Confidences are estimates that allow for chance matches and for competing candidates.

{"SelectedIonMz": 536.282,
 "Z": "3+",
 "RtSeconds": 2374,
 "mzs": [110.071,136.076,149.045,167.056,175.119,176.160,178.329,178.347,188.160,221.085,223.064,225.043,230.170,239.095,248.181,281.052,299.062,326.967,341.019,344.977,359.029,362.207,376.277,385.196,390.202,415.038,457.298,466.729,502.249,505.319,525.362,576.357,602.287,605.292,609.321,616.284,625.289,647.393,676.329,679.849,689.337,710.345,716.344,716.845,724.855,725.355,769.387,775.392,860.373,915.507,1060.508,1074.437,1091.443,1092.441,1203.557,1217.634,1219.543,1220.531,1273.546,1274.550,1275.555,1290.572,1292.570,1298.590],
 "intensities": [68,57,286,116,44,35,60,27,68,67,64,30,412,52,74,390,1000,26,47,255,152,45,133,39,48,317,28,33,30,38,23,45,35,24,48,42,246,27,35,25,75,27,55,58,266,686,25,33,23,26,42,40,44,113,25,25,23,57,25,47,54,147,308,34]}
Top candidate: unidentified

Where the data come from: The sample material stems from Homo sapiens. Digest: trypsin. Tandem mass spectra were obtained on TripleTOF 5600 by means of HCD fragmentation.